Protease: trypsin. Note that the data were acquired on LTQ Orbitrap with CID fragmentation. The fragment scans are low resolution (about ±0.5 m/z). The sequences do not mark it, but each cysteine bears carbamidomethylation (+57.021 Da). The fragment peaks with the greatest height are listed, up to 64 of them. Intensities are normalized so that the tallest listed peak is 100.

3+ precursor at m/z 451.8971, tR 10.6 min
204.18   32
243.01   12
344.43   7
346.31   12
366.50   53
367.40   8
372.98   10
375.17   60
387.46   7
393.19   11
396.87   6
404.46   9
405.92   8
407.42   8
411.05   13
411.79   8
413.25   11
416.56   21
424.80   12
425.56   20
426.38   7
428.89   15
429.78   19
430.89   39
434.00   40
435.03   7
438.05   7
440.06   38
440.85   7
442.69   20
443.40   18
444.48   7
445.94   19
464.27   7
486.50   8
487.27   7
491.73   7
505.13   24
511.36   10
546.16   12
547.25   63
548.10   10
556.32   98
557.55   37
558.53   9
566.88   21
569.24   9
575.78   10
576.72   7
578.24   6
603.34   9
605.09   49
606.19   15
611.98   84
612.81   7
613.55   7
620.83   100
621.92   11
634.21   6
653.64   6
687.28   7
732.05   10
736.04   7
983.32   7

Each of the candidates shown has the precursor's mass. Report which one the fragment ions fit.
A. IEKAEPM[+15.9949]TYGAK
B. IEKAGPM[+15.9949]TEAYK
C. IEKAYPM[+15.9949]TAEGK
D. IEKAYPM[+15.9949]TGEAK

C, i.e. IEKAYPM[+15.9949]TAEGK.

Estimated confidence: 0.99
Annotation: y2 = 204.18 | b2 = 243.01 | y7^2+ = 375.17 | b7^2+ = 425.56 | p-H2O^3+ = 445.94 | y5 = 505.13 | b9^2+ = 511.36 | y10^2+ = 556.32 | b10-H2O^2+ = 566.88 | b10^2+ = 575.78 | b5 = 605.09 | b5 isotope = 606.19 | y11^2+ = 620.83 | y6-H2O = 634.21 | y9 = 983.32